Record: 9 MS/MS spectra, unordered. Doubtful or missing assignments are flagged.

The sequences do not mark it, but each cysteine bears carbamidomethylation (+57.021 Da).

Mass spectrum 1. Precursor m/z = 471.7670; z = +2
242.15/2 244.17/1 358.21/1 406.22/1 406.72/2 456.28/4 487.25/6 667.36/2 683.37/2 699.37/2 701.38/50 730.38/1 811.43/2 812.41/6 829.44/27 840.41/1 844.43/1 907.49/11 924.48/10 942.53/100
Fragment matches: y2 +PK 244.17 | y3 +N 358.21 | y4 +E 487.25 | y5 +K(hib) 701.38 | y6 +Q 829.44 | b2 +IQ 242.15 | b3 +K(hib) 456.28 | b5 +EN 699.37 | y5-H2O 683.37 | y6-H2O 811.43 | y6-NH3 812.41 | y6-H2O²⁺ 406.22 | y6-NH3²⁺ 406.72 | p 942.53
Top hit: IQK(hib)ENPK
Probability correct: 0.90

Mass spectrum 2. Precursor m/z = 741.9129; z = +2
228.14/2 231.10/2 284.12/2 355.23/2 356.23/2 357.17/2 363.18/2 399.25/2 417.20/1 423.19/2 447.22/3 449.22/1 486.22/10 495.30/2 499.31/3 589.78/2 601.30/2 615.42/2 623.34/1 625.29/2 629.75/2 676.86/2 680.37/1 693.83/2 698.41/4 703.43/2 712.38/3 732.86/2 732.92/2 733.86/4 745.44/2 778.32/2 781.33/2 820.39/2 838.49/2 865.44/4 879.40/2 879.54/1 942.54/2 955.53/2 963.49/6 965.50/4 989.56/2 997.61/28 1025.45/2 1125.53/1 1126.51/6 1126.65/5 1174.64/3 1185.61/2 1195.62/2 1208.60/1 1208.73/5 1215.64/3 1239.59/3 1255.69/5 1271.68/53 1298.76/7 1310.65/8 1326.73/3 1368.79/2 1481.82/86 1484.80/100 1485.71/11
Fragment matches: y4 615.42 | y8 997.61 | y8²⁺ 499.31 | y9 +E 1126.65 | y10 +E 1255.69 | y11 +L 1368.79 | b3 +NLE 357.17 | b4 +E 486.22 | b10 1195.62 | p-H2O²⁺ 732.92
Top hit: NLEEPEGVK(hib)ILR
Probability correct: 0.40

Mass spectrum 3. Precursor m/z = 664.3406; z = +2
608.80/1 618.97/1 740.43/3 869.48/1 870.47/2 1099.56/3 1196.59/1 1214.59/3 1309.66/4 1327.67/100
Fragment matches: y5 740.43 | y6 +E 869.48 | y8 +TE 1099.56 | y9 +D 1214.59 | y9-H2O 1196.59 | p 1327.67
Top hit: LDTEEHLK(hib)EK
Probability correct: 0.35

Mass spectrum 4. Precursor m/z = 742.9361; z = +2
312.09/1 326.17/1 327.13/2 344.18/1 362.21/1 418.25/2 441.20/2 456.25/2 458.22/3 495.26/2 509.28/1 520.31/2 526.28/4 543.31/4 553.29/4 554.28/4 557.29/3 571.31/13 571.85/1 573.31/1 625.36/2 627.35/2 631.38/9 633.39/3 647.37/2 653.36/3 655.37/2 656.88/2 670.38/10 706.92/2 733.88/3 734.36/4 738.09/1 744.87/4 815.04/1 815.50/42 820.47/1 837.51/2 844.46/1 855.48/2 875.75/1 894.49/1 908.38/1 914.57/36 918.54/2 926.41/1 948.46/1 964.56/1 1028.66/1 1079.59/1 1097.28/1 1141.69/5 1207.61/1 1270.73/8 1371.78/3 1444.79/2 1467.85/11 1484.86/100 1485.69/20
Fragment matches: y4 631.38 | y6 +AL 815.50 | y7 +V 914.57 | y9 +NL 1141.69 | y10 +E 1270.73 | y11 +T 1371.78 | b3 +LTE 344.18 | b4 +N 458.22 | b5 +L 571.31 | b6 +V 670.38 | y10-NH3²⁺ 627.35 | b3-H2O 326.17 | b4-NH3 441.20 | b5-H2O 553.29 | b5-NH3 554.28 | b6-NH3 653.36 | b11-NH3²⁺ 647.37 | a5 543.31 | p 1484.86 | int(ENLV) 456.25
Top hit: LTENLVALK(hib)EIR
Probability correct: 0.90

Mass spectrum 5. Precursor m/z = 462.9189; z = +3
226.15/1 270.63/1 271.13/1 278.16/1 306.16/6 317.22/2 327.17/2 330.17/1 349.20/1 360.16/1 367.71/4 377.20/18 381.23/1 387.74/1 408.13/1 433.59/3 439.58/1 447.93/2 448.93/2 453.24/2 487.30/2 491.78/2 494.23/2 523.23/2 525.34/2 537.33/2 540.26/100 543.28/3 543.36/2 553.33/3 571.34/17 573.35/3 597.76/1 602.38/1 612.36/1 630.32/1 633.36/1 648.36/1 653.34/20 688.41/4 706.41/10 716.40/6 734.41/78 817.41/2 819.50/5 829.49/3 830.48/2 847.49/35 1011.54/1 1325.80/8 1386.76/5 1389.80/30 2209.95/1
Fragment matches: y2 +MR 306.16 | y3 +A 377.20 | y4 +Y 540.26 | y4²⁺ 270.63 | y5 +L 653.34 | y5²⁺ 327.17 | b4 571.34 | b5 +Y 734.41 | b5²⁺ 367.71 | b6 +L 847.49 | y3-NH3 360.16 | y4-NH3 523.23 | b4-H2O 553.33 | b5-H2O 716.40 | b6-H2O 829.49 | a5 706.41 | a6 819.50 | int(DK(hib)) 330.17
Top hit: KIDK(hib)YLYAMR
Probability correct: 0.75
Lower-ranked matches: K(hib)IDKYLYAMR (prob. 0.10)

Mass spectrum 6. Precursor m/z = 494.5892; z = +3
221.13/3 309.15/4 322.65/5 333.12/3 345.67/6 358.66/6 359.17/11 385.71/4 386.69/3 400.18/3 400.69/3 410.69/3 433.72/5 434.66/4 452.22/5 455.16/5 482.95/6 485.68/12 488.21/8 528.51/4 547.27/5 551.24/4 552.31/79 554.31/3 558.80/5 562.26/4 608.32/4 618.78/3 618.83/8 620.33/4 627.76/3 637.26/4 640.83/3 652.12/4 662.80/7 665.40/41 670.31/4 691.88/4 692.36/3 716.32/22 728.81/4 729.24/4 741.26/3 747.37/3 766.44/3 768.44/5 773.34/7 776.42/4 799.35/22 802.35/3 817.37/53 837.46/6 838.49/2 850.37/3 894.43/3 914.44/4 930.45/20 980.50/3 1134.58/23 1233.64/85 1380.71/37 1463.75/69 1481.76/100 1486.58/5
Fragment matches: y3 +YK(hib)R 552.31 | y4 +I 665.40 | y5 +T 766.44 | y8 +HCA 1134.58 | y9 +V 1233.64 | y10 +F 1380.71 | b6 716.32 | b6²⁺ 358.66 | b7 +T 817.37 | b8 +I 930.45 | b9²⁺ +Y 547.27 | y7-NH3 980.50 | y9-H2O²⁺ 608.32 | b7-H2O 799.35 | b7-H2O²⁺ 400.18 | a2 221.13 | p 1481.76
Top hit: TFVHCATIYK(hib)R
Probability correct: 0.90

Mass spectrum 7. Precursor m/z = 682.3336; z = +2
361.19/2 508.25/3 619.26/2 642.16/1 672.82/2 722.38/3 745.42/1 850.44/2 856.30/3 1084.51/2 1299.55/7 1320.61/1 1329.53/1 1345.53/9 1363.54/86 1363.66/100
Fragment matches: nothing assigned
Top hit: unassigned

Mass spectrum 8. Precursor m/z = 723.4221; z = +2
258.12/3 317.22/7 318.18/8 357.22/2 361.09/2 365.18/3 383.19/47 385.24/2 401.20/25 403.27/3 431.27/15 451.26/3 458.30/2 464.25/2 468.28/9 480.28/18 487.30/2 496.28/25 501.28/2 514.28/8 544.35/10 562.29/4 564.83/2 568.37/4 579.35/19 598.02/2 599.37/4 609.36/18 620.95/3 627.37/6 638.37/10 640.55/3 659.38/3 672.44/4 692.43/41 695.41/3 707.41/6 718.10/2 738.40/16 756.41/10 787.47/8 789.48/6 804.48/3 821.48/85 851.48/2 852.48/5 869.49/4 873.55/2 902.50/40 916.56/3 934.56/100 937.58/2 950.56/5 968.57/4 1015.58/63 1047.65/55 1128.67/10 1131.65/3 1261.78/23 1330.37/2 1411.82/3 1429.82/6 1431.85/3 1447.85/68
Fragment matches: y5 672.44 | y6 +D 787.47 | y7 +D 902.50 | y8 +I 1015.58 | y9 +I 1128.67 | y9²⁺ 564.83 | y10²⁺ +F 638.37 | b3 +GLF 318.18 | b4 +I 431.27 | b5 +I 544.35 | b6 +D 659.38 | b9-H2O²⁺ 514.28 | a4 403.27 | int(K(hib)GI) 385.24
Top hit: GLFIIDDK(hib)GILR
Probability correct: 0.85

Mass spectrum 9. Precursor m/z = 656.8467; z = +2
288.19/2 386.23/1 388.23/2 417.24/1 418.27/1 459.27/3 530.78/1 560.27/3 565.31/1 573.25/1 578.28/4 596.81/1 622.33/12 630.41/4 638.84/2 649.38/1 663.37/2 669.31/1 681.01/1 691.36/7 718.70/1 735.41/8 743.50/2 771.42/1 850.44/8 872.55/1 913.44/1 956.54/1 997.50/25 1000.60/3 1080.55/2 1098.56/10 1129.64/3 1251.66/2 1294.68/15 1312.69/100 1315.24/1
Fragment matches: y3 +NVR 388.23 | y4 +A 459.27 | y5 +Y 622.33 | y6 +L 735.41 | y7 +D 850.44 | y8 +F 997.50 | y9 +T 1098.56 | b4 578.28 | b5 +L 691.36 | y9-H2O 1080.55 | b4-H2O 560.27 | a2 288.19 | a5 663.37 | p 1312.69
Top hit: K(hib)TFDLYANVR
Probability correct: 0.90

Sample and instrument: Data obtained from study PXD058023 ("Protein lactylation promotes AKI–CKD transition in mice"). Origin (species): Mus musculus. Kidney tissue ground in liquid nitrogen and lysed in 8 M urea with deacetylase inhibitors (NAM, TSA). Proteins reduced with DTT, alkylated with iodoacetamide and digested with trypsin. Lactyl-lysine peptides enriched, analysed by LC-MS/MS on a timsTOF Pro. Enzyme used for proteolysis: trypsin. The instrument in this experiment was timsTOF Pro. Fragments with a clear isotope pattern were recalculated as singly charged ions.